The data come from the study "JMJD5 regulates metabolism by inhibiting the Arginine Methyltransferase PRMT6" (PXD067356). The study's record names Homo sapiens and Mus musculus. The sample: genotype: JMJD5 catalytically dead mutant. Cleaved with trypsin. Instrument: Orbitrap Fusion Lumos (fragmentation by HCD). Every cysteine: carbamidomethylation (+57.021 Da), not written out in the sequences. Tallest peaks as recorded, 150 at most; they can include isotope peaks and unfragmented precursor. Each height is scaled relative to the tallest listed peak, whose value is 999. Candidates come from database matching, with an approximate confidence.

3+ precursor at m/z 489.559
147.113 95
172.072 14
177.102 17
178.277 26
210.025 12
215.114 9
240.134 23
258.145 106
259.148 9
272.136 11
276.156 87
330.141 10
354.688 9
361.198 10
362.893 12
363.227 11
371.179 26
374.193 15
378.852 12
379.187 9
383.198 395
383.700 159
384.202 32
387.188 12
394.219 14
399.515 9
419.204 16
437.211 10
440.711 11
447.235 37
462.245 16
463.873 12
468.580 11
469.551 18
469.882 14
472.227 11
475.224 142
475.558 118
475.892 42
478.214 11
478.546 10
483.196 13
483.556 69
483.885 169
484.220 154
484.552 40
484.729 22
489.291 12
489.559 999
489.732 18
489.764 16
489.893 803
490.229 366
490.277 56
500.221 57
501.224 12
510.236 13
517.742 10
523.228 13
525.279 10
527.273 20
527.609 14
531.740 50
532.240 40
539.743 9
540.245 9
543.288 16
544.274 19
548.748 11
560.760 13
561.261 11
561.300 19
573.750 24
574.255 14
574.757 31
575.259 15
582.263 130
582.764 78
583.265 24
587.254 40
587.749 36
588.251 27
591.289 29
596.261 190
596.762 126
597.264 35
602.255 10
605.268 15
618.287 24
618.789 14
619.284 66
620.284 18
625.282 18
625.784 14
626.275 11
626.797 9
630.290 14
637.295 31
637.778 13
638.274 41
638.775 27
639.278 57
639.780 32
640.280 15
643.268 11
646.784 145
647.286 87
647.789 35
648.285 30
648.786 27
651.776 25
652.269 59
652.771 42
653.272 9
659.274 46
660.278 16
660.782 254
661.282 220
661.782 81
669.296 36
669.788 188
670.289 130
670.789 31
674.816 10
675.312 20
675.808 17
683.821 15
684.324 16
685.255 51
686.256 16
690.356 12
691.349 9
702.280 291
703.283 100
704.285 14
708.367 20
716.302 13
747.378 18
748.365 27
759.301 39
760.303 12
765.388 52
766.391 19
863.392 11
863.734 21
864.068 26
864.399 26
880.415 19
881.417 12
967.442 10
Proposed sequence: (+43.01)-GNRESDGFREEK (90%)
PTMs: carbamylation on the N-terminus; Monoisotopic mass: 1465.6546 Da; Backbone bonds with an ion: 11 of 11; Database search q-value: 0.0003; Measured neutral mass: 1465.655 Da; Residues whose order the peaks leave open: none
Fragment matches: 489.559 -> precursor^3+, 489.893 -> precursor^3+ isotope, 383.198 -> y6^2+, 490.229 -> precursor^3+ 2nd isotope, 702.280 -> b6, 660.782 -> b11^2+, 661.282 -> b11^2+ isotope, 596.261 -> b10^2+, 483.885 -> precursor-17^3+, 383.700 -> y6^2+ isotope, 484.220 -> precursor-17^3+ isotope, 475.224 -> y8-18^2+, 596.762 -> b10^2+ isotope, 258.145 -> y2-18, 703.283 -> b6 isotope, 147.113 -> y1, 276.156 -> y2, 661.782 -> b11^2+ 2nd isotope, 483.556 -> precursor-18^3+, 652.269 -> b11-17^2+, 500.221 -> b4, 765.388 -> y6, 685.255 -> b6-17, 531.740 -> b9^2+, 652.771 -> b11-17^2+ isotope, 587.254 -> b5, 532.240 -> b9^2+ isotope, 484.552 -> precursor-17^3+ 2nd isotope, 759.301 -> b7, 597.264 -> b10^2+ 2nd isotope, 384.202 -> y6^2+ 2nd isotope, 748.365 -> y6-17, 371.179 -> b3, 651.776 -> b11-18^2+, 618.287 -> y10-17^2+, 675.312 -> y11-17^2+, 708.367 -> y5, 880.415 -> y7, 561.300 -> y4, 544.274 -> y4-17, 766.391 -> y6 isotope, 747.378 -> y6-18, 675.808 -> y11-17^2+ isotope, 684.324 -> y11^2+ isotope, 686.256 -> b6-17 isotope, 543.288 -> y4-18, 374.193 -> y6-18^2+, 683.821 -> y11^2+, 704.285 -> b6 2nd isotope, 618.789 -> y10-17^2+ isotope, 523.228 -> b9-17^2+, 483.196 -> b4-17, 387.188 -> y3-18, 690.356 -> y5-18, 501.224 -> b4 isotope, 760.303 -> b7 isotope, 881.417 -> y7 isotope, 440.711 -> y7^2+, 863.392 -> y7-17, 472.227 -> a4, 548.748 -> y9^2+, 674.816 -> y11-18^2+, 361.198 -> int. GFR, 967.442 -> y8, 539.743 -> y9-18^2+, 354.688 -> y5^2+, 540.245 -> y9-18^2+ isotope, 653.272 -> b11-17^2+ 2nd isotope, 626.797 -> y10^2+, 259.148 -> y2-18 isotope